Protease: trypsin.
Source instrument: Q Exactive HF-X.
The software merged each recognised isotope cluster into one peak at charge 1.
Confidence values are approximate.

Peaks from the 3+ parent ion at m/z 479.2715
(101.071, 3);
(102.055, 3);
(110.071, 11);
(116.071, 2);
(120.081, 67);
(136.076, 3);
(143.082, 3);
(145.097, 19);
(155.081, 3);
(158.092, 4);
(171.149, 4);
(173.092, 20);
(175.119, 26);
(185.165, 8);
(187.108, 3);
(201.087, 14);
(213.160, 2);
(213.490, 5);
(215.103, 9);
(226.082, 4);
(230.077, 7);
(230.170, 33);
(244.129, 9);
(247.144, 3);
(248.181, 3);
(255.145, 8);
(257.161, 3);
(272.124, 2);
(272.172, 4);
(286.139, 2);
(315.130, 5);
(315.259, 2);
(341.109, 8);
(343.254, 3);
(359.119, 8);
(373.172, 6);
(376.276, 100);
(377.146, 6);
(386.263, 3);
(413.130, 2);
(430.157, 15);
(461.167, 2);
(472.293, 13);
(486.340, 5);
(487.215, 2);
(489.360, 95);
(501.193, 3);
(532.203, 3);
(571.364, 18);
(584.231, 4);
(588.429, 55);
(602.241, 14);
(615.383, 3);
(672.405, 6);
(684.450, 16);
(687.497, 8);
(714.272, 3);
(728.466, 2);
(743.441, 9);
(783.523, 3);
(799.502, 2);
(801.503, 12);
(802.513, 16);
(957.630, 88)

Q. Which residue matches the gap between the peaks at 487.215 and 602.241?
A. The peaks are 115.026 apart, matching aspartate (D) with residue mass 115.027.

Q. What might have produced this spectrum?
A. TAAENDFVVLK[+229.1629]
Confidence in the match: confident, 99%

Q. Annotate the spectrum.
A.
m/z 102.06: imm. E
m/z 120.08: imm. F
m/z 143.08: AA internal
m/z 145.10: a_2
m/z 155.08: b_2-H2O
m/z 173.09: b_2
m/z 185.17: VL-CO internal
m/z 201.09: AE internal
m/z 213.16: VL internal
m/z 230.08: ND internal
m/z 230.17: tag ion
m/z 244.13: b_3
m/z 247.14: FV internal
m/z 272.12: AAE internal
m/z 315.13: AEN internal
m/z 341.11: END-H2O internal
m/z 359.12: END internal
m/z 373.17: b_4
m/z 376.28: y_1
m/z 377.15: NDF internal
m/z 430.16: AEND internal
m/z 487.22: b_5
m/z 489.36: y_2
m/z 584.23: b_6-H2O
m/z 588.43: y_3
m/z 602.24: b_6
m/z 687.50: y_4